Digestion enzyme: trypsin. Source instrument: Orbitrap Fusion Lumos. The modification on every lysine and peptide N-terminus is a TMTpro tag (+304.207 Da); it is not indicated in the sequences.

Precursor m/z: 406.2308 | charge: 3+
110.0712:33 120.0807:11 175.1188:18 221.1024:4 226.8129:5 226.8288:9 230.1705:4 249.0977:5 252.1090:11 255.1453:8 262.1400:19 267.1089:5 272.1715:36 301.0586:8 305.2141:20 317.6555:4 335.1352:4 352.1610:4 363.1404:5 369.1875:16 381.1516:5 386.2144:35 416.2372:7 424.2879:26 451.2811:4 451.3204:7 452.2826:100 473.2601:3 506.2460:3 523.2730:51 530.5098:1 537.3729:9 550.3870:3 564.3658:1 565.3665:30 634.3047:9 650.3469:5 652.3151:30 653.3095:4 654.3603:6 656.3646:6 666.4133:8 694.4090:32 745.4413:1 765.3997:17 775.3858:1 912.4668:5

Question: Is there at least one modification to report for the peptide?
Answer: None.

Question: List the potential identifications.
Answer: FIEHNPR
Match confidence: almost certain
Other contenders: -

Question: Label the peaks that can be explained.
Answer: immonium H at 110.0712, immonium F at 120.0807, y1 at 175.1188, EH-H2O internal at 249.0977, HN internal at 252.1090, y2-NH3 at 255.1453, y4²⁺ at 262.1400, EH internal at 267.1089, y2 at 272.1715, tag ion at 305.2141, y5-H2O²⁺ at 317.6555, EHN-H2O internal at 363.1404, y3-NH3 at 369.1875, EHN internal at 381.1516, y3 at 386.2144, b4²⁺ at 416.2372, a1 at 424.2879, b1 at 452.2826, b5²⁺ at 473.2601, y4-NH3 at 506.2460, y4 at 523.2730, a2 at 537.3729, b2 at 565.3665, y5-H2O at 634.3047, y5 at 652.3151, a3 at 666.4133, b3 at 694.4090, y6 at 765.3997

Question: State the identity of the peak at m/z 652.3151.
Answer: At m/z 652.3151: y5, corresponding to the last 5 residues (EHNPR), charge 1+.

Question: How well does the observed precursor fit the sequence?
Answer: Since the calculated m/z is 406.2301, the error works out to +1.7 ppm.

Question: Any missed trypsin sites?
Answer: None present.